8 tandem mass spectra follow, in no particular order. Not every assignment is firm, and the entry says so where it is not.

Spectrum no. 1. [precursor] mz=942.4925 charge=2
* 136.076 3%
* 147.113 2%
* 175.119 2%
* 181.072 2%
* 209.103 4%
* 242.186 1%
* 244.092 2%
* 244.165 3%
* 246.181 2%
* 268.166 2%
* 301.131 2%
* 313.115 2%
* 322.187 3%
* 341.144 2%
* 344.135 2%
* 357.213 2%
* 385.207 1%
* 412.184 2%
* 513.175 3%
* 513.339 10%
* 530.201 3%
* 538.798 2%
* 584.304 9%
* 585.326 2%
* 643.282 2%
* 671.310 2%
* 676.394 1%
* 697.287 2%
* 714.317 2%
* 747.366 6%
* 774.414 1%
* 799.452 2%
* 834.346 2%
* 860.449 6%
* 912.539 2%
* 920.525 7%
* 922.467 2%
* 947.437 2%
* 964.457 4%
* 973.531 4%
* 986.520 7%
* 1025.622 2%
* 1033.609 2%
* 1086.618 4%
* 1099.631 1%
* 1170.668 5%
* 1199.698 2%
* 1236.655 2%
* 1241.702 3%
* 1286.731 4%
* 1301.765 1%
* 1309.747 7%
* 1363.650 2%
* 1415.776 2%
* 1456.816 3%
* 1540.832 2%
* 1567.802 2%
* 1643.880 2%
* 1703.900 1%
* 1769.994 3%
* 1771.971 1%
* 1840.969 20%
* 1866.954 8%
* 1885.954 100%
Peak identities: y1+ 147.11 | y2+ 246.18 | y5+ 513.34 | y6+ 676.39 | y8+ 920.53 | y9+ 1033.61 | y10+ 1170.67 | y11+ 1241.70 | y14+ 1540.83 | y15+ 1703.90 | b1+ 181.07 | b2+ 344.14 | b4+ 530.20 | b5+ 643.28 | b6+ 714.32 | b8+ 964.46 | Imm-Y 136.08
Interpretation: (carb)-HYADLAHLPFYPGLVK
Confidence: high, 90%
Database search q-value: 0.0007 | Species: Nematostella vectensis | Precursor neutral mass: 1882.970 Da

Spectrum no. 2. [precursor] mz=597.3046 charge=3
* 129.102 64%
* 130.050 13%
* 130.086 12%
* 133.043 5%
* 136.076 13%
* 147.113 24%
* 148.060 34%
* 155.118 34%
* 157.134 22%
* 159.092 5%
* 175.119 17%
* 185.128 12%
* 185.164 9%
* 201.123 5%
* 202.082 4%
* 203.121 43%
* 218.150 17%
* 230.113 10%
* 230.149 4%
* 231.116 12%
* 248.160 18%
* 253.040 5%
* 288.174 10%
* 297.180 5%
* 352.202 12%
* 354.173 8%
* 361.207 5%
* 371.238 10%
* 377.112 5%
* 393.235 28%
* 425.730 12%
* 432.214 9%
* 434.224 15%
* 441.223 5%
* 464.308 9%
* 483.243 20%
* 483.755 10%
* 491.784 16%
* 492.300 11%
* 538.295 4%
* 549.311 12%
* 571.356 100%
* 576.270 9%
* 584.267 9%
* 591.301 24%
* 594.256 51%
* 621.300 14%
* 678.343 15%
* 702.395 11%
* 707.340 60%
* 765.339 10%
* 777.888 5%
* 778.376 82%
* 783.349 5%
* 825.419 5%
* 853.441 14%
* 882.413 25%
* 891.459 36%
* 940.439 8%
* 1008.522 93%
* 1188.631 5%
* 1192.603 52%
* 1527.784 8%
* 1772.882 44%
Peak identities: y1+ 147.11 | y2+ 218.15 | y4+ 434.22 | y5+ 594.26 | y6+ 707.34 | y6++ 354.17 | y7+ 778.38 | y8+ 891.46 | y11+ 1188.63 | y1-H2O+ 129.10 | y1-NH3+ 130.09 | y2-NH3+ 201.12 | b5-H2O+ 584.27 | b7-NH3+ 783.35 | b8-NH3+ 882.41 | b8-H2O++ 441.22 | a2+ 230.11 | parent-H2O+++ 591.30 | internal C(cam)SE 377.11 | Imm-C(cam) 133.04
Interpretation: QEDTKPTVLAIC(cam)SEAK
Confidence: very high, 99%
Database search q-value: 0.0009 | Species: Nematostella vectensis | Precursor neutral mass: 1788.892 Da

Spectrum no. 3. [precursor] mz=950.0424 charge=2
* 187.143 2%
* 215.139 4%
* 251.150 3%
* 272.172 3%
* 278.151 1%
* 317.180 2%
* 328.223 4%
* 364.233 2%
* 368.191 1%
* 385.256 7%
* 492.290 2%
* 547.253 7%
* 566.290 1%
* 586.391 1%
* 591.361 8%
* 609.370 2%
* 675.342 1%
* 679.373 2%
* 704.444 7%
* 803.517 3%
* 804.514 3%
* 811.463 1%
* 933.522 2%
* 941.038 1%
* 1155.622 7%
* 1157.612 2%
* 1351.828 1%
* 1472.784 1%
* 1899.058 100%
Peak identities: y2+ 278.15 | y5+ 547.25 | y6+ 675.34 | y11+ 1155.62 | b2+ 215.14 | b3+ 328.22 | b13+ 1351.83 | a2+ 187.14 | parent-NH3++ 941.04
Interpretation: TLLVTSKPGNVIKPGDMK as its M+1 isotope
Confidence: high, 90%
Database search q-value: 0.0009 | Species: Nematostella vectensis | Precursor neutral mass: 1898.070 Da (M+1 peak)

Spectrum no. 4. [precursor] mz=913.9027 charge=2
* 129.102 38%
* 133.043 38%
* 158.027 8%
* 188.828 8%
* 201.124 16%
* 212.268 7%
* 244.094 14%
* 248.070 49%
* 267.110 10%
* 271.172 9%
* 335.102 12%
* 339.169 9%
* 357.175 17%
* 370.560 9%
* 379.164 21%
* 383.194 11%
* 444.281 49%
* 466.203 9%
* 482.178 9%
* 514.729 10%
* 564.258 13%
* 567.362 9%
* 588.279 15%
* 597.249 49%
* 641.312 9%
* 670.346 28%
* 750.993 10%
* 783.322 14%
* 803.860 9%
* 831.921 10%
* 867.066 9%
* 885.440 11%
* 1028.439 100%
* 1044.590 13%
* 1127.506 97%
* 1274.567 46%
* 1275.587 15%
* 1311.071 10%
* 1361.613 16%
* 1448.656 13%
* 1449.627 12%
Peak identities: y3+ 379.16 | y4+ 466.20 | b6+ 588.28 | b10+ 1028.44 | b10++ 514.73 | b11+ 1127.51 | b11++ 564.26 | b12+ 1274.57 | b13+ 1361.61 | b14+ 1448.66 | y2-H2O+ 201.12 | internal SC(cam) 248.07 | internal SSC(cam) 335.10 | Imm-C(cam) 133.04
Interpretation: ATSGDRPNNDVFSSC(cam)SL
Confidence: high, 85%
Could also be: something else - very low, 15%
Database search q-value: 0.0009 | Precursor neutral mass: 1825.791 Da

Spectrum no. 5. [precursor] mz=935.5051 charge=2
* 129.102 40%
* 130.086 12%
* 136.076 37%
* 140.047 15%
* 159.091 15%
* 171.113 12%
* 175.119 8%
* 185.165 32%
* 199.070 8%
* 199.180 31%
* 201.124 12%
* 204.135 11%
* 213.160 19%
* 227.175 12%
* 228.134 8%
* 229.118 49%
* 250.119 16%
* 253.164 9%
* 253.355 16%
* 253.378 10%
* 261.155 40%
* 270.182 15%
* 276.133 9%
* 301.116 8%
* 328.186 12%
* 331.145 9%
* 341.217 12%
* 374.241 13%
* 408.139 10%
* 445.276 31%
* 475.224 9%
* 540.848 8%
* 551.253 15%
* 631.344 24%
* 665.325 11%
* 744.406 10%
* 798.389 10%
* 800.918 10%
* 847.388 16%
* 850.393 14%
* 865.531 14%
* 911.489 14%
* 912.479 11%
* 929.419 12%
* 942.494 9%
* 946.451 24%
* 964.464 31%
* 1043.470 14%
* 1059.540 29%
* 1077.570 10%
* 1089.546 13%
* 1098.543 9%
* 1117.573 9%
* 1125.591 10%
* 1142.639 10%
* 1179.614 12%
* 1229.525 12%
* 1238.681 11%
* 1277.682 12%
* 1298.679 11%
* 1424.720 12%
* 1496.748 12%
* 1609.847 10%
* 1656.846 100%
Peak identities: y2+ 204.14 | y3+ 261.16 | y4+ 374.24 | y5+ 445.28 | y7+ 631.34 | y16+ 1656.85 | b2+ 213.16 | b3+ 270.18 | b10+ 1125.59 | b11+ 1238.68 | b13+ 1424.72 | y1-H2O+ 129.10 | y1-NH3+ 130.09 | a2+ 185.17 | internal LGG 228.13 | internal GIC(cam) 331.15
Interpretation: IVGIC(cam)FGHQLIADALGGK as its M+1 isotope
Confidence: high, 90%
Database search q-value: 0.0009 | Species: Nematostella vectensis | Precursor neutral mass: 1868.996 Da (M+1 peak)

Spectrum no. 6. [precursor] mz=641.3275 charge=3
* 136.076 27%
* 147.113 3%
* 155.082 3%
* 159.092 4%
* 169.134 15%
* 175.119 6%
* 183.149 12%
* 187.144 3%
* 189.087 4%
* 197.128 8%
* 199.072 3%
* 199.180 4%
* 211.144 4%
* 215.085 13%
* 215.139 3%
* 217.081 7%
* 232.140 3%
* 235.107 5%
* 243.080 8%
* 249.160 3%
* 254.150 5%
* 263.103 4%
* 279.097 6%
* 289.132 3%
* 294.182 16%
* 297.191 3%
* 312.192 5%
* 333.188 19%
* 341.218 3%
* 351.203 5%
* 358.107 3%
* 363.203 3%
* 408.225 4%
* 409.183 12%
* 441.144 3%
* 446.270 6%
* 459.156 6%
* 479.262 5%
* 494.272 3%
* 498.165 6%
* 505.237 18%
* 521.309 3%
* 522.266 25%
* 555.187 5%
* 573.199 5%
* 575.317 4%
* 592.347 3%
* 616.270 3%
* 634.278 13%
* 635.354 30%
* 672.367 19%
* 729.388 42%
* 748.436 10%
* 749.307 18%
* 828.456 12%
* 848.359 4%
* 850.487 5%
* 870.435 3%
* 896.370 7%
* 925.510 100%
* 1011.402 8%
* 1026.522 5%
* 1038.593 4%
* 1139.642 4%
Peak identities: y1+ 175.12 | y2+ 232.14 | y4+ 446.27 | y5+ 575.32 | y6+ 672.37 | y7+ 729.39 | y8+ 828.46 | y9+ 925.51 | y10+ 1038.59 | y11+ 1139.64 | b2+ 243.08 | b3+ 358.11 | b4+ 459.16 | b6+ 573.20 | b4-H2O+ 441.14 | b5-H2O+ 498.17 | b6-H2O+ 555.19 | a2+ 215.09 | internal GP 155.08 | internal PV-CO 169.13 | internal PI-CO 183.15 | internal IT-CO 187.14 | internal DT-CO 189.09 | internal PV 197.13 | internal DT-H2O 199.07 | internal PI 211.14 | internal IT 215.14 | internal DT 217.08 | internal PVG 254.15 | internal PIT-H2O 294.18 | internal PIT 312.19 | internal PVGP 351.20
Interpretation: C(pyrocam)VDTGGPITIPVGPETLGR
Confidence: moderate, 70%
Could also be: something else - very low, 30%
Precursor neutral mass: 1920.961 Da

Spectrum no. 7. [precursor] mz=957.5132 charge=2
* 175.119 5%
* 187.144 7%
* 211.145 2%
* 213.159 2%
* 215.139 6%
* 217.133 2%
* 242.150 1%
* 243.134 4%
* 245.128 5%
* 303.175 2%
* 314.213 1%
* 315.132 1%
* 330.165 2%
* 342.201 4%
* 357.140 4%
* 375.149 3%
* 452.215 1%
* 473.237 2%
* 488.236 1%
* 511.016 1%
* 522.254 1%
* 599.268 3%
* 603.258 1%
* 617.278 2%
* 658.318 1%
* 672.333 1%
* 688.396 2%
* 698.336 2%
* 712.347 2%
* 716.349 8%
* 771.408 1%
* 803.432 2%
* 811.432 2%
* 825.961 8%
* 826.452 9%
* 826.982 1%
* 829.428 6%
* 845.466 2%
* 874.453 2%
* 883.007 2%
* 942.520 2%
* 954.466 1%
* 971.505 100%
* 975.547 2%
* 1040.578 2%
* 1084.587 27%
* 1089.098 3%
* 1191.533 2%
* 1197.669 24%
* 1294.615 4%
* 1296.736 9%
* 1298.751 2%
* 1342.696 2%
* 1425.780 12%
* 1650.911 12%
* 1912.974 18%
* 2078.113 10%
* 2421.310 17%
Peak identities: y1+ 175.12 | y2+ 303.18 | y7+ 874.45 | y8+ 971.51 | y9+ 1084.59 | y10+ 1197.67 | y11+ 1296.74 | y12+ 1425.78 | b4+ 375.15 | b5+ 488.24 | b6+ 617.28 | b7+ 716.35 | b8+ 829.43 | b9+ 942.52 | y8-NH3+ 954.47 | b4-H2O+ 357.14 | b6-H2O+ 599.27 | b7-H2O+ 698.34 | b13-H2O+ 1342.70 | internal LP 211.15 | internal VL 213.16 | internal EI-CO 215.14 | internal LQ 242.15 | internal EI 243.13 | internal SEI 330.17 | internal IEV 342.20
Interpretation: ASSEIEVLLPGYTHLQR as its M+1 isotope
Confidence: very high, 99%
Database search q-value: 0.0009 | Species: Nematostella vectensis | Precursor neutral mass: 1913.012 Da (M+1 peak)

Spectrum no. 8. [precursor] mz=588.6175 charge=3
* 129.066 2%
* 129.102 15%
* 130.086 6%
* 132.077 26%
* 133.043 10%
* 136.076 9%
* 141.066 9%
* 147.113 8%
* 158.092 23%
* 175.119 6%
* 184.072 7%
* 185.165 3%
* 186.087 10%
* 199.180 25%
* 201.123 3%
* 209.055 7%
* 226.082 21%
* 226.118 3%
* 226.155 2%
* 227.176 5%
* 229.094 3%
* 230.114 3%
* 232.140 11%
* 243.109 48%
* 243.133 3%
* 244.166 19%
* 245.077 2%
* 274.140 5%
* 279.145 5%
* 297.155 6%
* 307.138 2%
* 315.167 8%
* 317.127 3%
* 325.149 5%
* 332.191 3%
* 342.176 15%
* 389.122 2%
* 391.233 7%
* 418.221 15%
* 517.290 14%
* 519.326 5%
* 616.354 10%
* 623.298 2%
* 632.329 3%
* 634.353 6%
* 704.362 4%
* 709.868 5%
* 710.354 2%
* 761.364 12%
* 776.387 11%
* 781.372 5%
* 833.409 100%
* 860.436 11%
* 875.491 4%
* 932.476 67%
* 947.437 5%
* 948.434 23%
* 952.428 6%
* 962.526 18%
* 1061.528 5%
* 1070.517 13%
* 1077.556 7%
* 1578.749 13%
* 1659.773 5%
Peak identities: y1+ 147.11 | y2+ 244.17 | y3+ 391.23 | y4+ 519.33 | y5+ 634.35 | y8+ 875.49 | y9+ 962.53 | y10+ 1077.56 | y13++ 709.87 | y14+ 1578.75 | b2+ 186.09 | y1-H2O+ 129.10 | y1-NH3+ 130.09 | y2-H2O+ 226.16 | y14-NH3++ 781.37 | a2+ 158.09 | internal NNL 342.18 | internal C(cam)NN 389.12 | Imm-C(cam) 133.04
Interpretation: NAC(cam)NNLDSGALDKFPK
Confidence: very high, 99%
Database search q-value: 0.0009 | Species: Nematostella vectensis | Precursor neutral mass: 1762.831 Da

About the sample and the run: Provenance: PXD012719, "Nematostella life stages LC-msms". Sample origin: Nematostella vectensis. The digesting enzyme was trypsin. Data acquired on Q Exactive. Processing: isotope clusters collapsed and converted to charge 1; other peaks left as measured.